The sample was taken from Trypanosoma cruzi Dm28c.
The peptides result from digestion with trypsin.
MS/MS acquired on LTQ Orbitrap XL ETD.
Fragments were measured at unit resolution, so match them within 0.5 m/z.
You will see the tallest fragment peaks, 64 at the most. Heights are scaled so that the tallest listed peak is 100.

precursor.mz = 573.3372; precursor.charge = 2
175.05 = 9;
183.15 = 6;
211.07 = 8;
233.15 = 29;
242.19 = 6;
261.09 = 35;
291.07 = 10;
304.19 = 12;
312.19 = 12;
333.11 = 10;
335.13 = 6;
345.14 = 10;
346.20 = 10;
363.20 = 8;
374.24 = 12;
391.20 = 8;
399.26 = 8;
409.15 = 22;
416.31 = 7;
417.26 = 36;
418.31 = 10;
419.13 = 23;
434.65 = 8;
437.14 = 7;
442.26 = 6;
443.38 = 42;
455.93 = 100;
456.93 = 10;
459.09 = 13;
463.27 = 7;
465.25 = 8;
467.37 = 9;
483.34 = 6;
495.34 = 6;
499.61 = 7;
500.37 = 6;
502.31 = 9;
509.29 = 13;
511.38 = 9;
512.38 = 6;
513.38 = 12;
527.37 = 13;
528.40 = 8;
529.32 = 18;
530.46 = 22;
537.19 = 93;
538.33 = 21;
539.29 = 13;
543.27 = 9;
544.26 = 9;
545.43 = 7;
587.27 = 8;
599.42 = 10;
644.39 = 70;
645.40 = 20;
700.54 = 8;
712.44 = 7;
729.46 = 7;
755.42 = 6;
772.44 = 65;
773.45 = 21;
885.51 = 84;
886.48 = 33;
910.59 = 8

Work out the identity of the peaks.
175.05 (y(1) +R) | 304.19 (y(2) +E) | 417.26 (y(3) +I) | 530.46 (y(4) +L) | 644.39 (y(5) +N) | 772.44 (y(6) +Q) | 885.51 (y(7) +L) | 443.38 (y(7)++) | 261.09 (b(2) +FL) | 374.24 (b(3) +L) | 502.31 (b(4) +Q) | 729.46 (b(6) +NL) | 399.26 (y(3)-H2O) | 755.42 (y(6)-NH3) | 599.42 (b(5)-NH3) | 712.44 (b(6)-NH3) | 233.15 (a(2)) | 418.31 (y(3) isotope) | 645.40 (y(5) isotope) | 773.45 (y(6) isotope) | 886.48 (y(7) isotope)

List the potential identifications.
FLLQNLIER
Confidence: 0.99

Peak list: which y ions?
y1, y2, y3, y4, y5, y6 and y7.

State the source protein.
MIF4G domain-containing protein (TCDM_02215, V5BWN0), residues 288 to 296.

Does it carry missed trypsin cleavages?
There are none.

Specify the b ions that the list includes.
b2, b3, b4 and b6.